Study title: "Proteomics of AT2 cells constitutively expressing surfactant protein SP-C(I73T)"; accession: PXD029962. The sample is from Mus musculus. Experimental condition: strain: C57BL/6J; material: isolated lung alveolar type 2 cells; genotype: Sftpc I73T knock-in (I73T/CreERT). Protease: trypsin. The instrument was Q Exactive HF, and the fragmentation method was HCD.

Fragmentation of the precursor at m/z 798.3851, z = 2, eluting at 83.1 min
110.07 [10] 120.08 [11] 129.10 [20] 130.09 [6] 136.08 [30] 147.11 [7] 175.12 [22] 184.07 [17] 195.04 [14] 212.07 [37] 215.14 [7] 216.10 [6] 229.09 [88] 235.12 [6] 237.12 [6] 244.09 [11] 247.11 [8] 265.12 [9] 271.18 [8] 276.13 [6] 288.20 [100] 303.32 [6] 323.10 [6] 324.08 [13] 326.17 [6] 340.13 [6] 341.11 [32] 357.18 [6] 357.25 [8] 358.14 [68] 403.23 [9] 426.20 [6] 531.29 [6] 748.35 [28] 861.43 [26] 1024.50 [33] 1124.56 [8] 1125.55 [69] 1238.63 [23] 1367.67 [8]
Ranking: {"NNEITYLSEQ(+0.98)DLR": "55%", "another sequence or form": "45%"}
Observed mass: 1594.756 Da
Marked peaks:
y_1 175.12
y_2 288.20
y_3 403.23
y_6 748.35
y_7 861.43
y_8 1024.50
y_9 1125.55
y_10 1238.63
y_11 1367.67
b_2 229.09
b_3 358.14
y_2-NH3 271.18
b_2-NH3 212.07
b_3-H2O 340.13
b_3-NH3 341.11
int(IT) 215.14
int(NE-CO) 216.10
int(TY-CO) 237.12
int(NE) 244.09
int(TY-H2O) 247.11
int(TY) 265.12
int(NEI) 357.18
imm. Y 136.08